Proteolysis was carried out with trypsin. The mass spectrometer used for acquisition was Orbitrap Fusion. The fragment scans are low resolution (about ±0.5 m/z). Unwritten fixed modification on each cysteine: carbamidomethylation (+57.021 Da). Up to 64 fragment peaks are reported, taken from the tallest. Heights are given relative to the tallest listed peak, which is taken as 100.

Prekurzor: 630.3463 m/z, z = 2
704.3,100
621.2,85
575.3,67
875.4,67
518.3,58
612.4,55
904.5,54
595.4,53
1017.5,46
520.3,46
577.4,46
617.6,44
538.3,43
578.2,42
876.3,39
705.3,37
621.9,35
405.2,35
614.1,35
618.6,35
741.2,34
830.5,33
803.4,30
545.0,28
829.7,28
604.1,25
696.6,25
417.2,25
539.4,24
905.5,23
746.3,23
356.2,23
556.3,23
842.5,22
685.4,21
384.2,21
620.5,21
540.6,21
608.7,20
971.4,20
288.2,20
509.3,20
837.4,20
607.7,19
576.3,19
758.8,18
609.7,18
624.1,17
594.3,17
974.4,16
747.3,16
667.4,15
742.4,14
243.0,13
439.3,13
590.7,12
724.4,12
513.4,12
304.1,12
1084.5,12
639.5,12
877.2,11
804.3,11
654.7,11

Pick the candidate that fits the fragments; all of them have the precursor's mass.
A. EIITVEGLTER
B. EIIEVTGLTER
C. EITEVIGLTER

Choice A (EIITVEGLTER).

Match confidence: almost certain
Assignments: b2 = 243.0; y5²⁺ = 288.2; y2 = 304.1; b3 = 356.2; y3 = 405.2; b4-H2O = 439.3; y9²⁺ = 509.3; y4 = 518.3; b5-H2O = 538.3; b5 = 556.3; y5 = 575.3; y5 isotope = 576.3; p-H2O²⁺ = 621.2; b6-H2O = 667.4; b6 = 685.4; y6 = 704.3; y6 isotope = 705.3; b7-H2O = 724.4; y7 = 803.4; y7 isotope = 804.3; b8-H2O = 837.4; y8 = 904.5; y8 isotope = 905.5; y9 = 1017.5